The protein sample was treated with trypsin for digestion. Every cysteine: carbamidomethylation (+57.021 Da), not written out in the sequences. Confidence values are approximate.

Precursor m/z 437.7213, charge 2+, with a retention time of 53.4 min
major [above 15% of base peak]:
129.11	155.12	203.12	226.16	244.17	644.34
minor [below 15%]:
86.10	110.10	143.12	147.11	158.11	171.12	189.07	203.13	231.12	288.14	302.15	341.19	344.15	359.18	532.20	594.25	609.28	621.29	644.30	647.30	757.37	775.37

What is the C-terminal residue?
Lysine [K].

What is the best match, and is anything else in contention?
VMGLDDPK - 99%

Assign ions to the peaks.
147.11  y1
244.17  y2
644.34  y6
231.12  b2
288.14  b3
341.19  y3-18
757.37  y7-18
189.07  int(MG)
344.15  int(LDD)

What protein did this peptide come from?
Tryptophan--tRNA ligase (trpS, P56396, Helicobacter pylori), residues 186 to 193.

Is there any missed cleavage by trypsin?
Zero missed sites.

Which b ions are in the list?
b2 and b3.